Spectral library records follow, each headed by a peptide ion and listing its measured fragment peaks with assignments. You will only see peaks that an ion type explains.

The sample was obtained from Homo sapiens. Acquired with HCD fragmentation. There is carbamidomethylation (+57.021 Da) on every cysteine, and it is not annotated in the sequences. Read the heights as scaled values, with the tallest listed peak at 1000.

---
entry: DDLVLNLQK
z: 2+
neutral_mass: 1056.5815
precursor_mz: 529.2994
mz_values: [615.385, 344.146, 714.453, 231.061, 502.299, 827.535, 316.151, 443.216, 185.165, 203.067, 388.257, 275.172, 201.124, 147.113, 213.160, 598.360, 130.087, 258.145, 228.135, 129.103, 556.298, 341.218, 257.163, 425.202, 440.288, 242.152, 229.120]
intensity_values: [1000, 598, 544, 241, 216, 157, 141, 98, 92, 82, 82, 74, 72, 64, 64, 63, 37, 35, 33, 27, 25, 25, 24, 23, 22, 17, 15]
ann: ["y(5)", "b(3)", "y(6)", "b(2)", "y(4)", "y(7)", "a(3)", "b(4)", "int LV-CO", "a(2)", "y(3)", "y(2)", "int DL-CO", "y(1)", "int LV", "y(5)-NH3", "y(1)-NH3", "y(2)-NH3", "int LN", "y(1)-H2O", "b(5)", "int LNL", "y(2)-H2O", "b(4)-H2O", "int LVLN", "int LQ", "int DL"]
Confidence: confident, 99%

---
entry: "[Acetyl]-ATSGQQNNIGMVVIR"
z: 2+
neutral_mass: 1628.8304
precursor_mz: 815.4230
mz_values: [674.403, 387.272, 956.446, 1015.575, 1143.633, 288.204, 486.341, 175.119, 758.899, 787.487, 901.534, 284.124, 843.365, 708.380, 750.390, 939.425, 341.146, 806.915, 617.380, 615.276, 1328.718, 374.169, 1126.607, 273.119, 302.137, 699.859, 938.438, 664.856, 215.103, 359.158, 1013.460, 197.093, 487.220, 1271.699, 469.201, 996.440, 636.350, 656.347, 729.320]
intensity_values: [1000, 597, 535, 473, 385, 377, 330, 321, 299, 229, 180, 162, 139, 130, 129, 129, 127, 117, 112, 104, 101, 97, 89, 87, 87, 86, 86, 82, 71, 70, 69, 68, 65, 63, 60, 60, 58, 55, 48]
ann: ["y(6)", "y(3)", "b(9)", "y(9)", "y(10)", "y(2)", "y(4)", "y(1)", "y(14)^2", "y(7)", "y(8)", "b(3)-H2O", "b(8)", "y(13)^2", "y(14)-NH3^2", "b(9)-NH3", "b(4)-H2O", "precursor-NH3^2", "y(5)", "b(6)", "y(12)", "int TSGQ", "y(10)-NH3", "int SGQ", "b(3)", "y(13)-NH3^2", "b(9)-H2O", "y(12)^2", "b(2)", "b(4)", "b(10)", "b(2)-H2O", "b(5)", "y(11)", "b(5)-H2O", "b(10)-NH3", "y(11)^2", "y(12)-NH3^2", "b(7)"]
Confidence: confident, 99%

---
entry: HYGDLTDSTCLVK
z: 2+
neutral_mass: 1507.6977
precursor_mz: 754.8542
mz_values: [110.071, 301.128, 273.134, 129.102, 147.112, 1208.570, 136.075, 130.086, 1371.646, 133.042, 246.180, 707.375, 1150.432, 802.334, 473.176, 923.447, 1263.519, 336.118, 972.396, 687.308, 519.294]
intensity_values: [1000, 546, 446, 332, 235, 213, 176, 147, 121, 107, 102, 88, 75, 74, 74, 73, 59, 46, 44, 27, 23]
ann: ["imm(H)", "b(2)", "a(2)", "y(1)-H2O", "y(1)", "y(11)", "imm(Y)", "y(1)-NH3", "y(12)", "imm(C(cam))", "y(2)", "y(6)", "b(10)", "b(7)", "b(4)", "y(8)", "b(11)", "int YGD", "b(9)-H2O", "b(6)", "y(4)"]
Confidence: confident, 99%